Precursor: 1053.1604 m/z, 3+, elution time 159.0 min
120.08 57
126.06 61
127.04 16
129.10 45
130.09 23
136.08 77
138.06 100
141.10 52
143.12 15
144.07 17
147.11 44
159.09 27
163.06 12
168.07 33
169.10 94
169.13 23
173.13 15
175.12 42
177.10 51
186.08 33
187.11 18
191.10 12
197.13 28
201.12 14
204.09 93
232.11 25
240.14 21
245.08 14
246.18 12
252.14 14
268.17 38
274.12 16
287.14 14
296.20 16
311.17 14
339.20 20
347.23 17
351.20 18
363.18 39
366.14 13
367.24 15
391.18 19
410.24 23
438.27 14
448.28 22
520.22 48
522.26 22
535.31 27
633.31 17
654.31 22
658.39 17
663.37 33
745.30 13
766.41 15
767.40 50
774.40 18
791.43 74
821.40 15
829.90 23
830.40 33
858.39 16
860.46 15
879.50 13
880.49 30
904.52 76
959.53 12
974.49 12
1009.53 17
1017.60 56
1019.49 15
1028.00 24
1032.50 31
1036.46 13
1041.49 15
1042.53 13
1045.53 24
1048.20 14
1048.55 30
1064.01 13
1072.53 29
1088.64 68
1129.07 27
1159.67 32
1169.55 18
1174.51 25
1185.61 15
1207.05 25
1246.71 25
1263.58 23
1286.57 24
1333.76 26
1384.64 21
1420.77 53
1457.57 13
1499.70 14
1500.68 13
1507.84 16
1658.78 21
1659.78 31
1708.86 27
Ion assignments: y(1) = 175.12, y(5) = 658.39, y(7) = 860.46, y(9) = 1032.50, y(10) = 1169.55, y(15) = 1658.78, y(15)²⁺ = 829.90, b(2) = 391.18, b(3) = 520.22, b(4) = 633.31, b(12) = 1499.70, y(2)-NH3 = 287.14, a(1) = 177.10, a(2) = 363.18, Imm-F = 120.08, Imm-Y = 136.08, Imm-W = 159.09, y(15)²⁺+i = 830.40, y(15)+i = 1659.78
Best match: [Carbamidomethyl]-FWEIISDEHGIDPTGAYHGDSDLQLER (speculative, 35%)

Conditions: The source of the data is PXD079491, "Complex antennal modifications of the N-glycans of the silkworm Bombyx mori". The sample comes from Bombyx mori. Sample details: extract: HILIC glycopeptide enrichment, trypsin in-solution digest. The digestion used trypsin. Mass spectrometer: Q Exactive HF. Fragmentation method: HCD.